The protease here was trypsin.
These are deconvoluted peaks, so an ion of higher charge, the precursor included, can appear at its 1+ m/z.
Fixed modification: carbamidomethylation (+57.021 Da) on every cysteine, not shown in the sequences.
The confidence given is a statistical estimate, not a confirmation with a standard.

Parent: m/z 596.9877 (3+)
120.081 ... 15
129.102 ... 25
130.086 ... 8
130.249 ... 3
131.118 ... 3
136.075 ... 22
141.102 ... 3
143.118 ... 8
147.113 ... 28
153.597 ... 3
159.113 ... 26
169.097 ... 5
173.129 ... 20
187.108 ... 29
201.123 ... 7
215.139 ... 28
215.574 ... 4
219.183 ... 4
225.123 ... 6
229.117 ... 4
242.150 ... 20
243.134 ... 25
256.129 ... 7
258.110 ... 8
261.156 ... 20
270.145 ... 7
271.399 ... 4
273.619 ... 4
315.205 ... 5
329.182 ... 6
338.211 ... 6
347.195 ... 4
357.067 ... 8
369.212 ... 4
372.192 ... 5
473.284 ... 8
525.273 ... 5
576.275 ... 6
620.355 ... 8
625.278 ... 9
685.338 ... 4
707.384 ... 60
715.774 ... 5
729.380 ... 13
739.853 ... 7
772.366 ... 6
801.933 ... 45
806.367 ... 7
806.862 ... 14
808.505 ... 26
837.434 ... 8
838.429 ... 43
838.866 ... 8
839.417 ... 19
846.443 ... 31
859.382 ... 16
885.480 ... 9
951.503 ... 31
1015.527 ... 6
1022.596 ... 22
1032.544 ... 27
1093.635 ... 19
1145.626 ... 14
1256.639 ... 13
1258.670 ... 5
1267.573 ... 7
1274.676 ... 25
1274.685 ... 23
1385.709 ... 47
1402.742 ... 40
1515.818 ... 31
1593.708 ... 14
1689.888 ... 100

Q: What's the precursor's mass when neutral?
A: With 1.00728 as the proton mass, (m/z − 1.00728) × 3 = 1787.941 Da.

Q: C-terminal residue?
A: Lysine, symbol K.

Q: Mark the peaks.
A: 147.113 is y1+; 261.156 is y2+; 729.380 is y6+; 885.480 is y7+; 1032.544 is y8+; 1145.626 is y9+; 1274.676 is y10+; 1402.742 is y11+; 1515.818 is y12+; 801.933 is y13++; 1689.888 is y14+; 187.108 is b2+; 129.102 is y1-H2O+; 130.086 is y1-NH3+; 372.192 is y3-H2O+; 1015.527 is y8-NH3+; 1385.709 is y11-NH3+; 169.097 is b2-H2O+; 256.129 is b3-H2O+; 369.212 is b4-H2O+; 159.113 is a2+; 173.129 is int(SL-CO); 201.123 is int(SL); 215.139 is int(EI-CO); 225.123 is int(EI-H2O); 242.150 is int(LQ); 243.134 is int(EI); 258.110 is int(QE); 329.182 is int(SLQ); 120.081 is immonium F

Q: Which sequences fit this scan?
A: VSSLQEIFRPLEENK
Reliability: firm

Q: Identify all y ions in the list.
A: y1, y2, y6, y7, y8, y9, y10, y11, y12, y13 and y14.

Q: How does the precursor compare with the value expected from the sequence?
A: Calculation gives m/z 596.9879, hence an error of -0.3 ppm.

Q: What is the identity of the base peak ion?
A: Ion y14+ is the peak at m/z 1689.888: the last 14 residues (SSLQEIFRPLEENK), charge 1+.